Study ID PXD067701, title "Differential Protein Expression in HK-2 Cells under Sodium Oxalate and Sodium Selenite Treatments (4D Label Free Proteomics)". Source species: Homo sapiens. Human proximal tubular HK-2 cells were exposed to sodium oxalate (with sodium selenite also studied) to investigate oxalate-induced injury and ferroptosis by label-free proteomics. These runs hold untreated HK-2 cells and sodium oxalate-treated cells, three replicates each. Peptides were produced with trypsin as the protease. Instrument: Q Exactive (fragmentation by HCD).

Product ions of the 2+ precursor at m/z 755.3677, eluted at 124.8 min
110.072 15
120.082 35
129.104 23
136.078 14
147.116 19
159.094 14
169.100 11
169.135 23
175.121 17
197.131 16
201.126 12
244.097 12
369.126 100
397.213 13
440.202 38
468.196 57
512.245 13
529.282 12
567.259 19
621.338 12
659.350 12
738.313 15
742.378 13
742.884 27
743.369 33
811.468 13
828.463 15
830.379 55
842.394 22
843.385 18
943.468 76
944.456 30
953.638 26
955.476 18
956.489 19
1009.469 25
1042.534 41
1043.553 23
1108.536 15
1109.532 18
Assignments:
175.12,y1
830.38,y6
943.47,y7
1042.53,y8
369.13,b3
468.20,b4
567.26,b5
440.20,a4
201.13,internal IS
120.08,immonium F
136.08,immonium Y
Interpretation: C[Pyro-carbamidomethyl]PQVVISFYEER (40%) or other (60%)
Measured neutral mass: 1508.721 Da